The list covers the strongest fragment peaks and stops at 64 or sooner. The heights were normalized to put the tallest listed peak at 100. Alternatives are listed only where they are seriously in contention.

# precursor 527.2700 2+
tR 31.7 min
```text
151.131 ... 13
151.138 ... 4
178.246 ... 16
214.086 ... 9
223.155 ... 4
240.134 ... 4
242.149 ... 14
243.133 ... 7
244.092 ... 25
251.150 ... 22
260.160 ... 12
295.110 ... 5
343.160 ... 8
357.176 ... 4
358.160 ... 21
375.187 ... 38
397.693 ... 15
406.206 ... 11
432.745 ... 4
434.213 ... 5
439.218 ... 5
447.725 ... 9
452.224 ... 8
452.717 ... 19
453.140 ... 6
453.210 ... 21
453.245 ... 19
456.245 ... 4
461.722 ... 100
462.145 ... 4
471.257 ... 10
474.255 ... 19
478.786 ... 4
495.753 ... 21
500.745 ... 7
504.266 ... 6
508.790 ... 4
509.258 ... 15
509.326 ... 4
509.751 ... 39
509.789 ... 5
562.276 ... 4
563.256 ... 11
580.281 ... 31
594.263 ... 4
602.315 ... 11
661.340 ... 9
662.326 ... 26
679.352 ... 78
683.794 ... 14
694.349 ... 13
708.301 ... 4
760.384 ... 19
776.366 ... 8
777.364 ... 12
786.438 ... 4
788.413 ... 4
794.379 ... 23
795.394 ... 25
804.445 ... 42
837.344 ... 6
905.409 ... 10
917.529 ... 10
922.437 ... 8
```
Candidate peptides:
1) QHSVQVDQL - 99%
Modifications: none
Chemical formula: C44H72N14O16
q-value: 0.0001
Neutral mass: 1052.525 Da
Labelled peaks: 461.722 b8 2+, 679.352 b6, 375.187 y3, 580.281 b5, 662.326 b6-NH3, 244.092 int(DQ), 794.379 b7, 453.210 b8-NH3 2+, 358.160 y3-NH3, 452.717 b8-H2O 2+, 474.255 y4, 397.693 b7 2+, 242.149 y2-H2O, 260.160 y2, 563.256 b5-NH3, 602.315 y5, 905.409 b8-NH3, 661.340 b6-H2O, 922.437 b8, 343.160 int(QVD), 452.224 b4, 776.366 b7-H2O, 243.133 y2-NH3, 434.213 b4-H2O, 357.176 y3-H2O, 788.413 y7, 456.245 y4-H2O, 562.276 b5-H2O
Likely co-fragmented peptide: HLSELNTKL, 2+, precursor 527.80. Ions: 251.150 b2, 694.349 b6, 795.394 b7, 804.445 y7, 917.529 y8

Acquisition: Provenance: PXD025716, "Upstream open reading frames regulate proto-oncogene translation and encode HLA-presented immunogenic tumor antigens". This one is from Homo sapiens. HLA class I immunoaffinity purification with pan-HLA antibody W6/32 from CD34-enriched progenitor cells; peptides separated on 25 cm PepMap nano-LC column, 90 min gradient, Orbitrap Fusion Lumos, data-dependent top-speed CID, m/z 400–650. Recorded for this sample: material: CD34-enriched hematopoietic progenitor cells from mobilized blood; clinical group: benign (no hematological malignancy); extract: HLA class I peptides (W6/32 immunoaffinity); method: nano-LC-MS/MS, Orbitrap Fusion Lumos, CID, positive. Protease digestion: not performed. Tandem mass spectra were obtained by CID.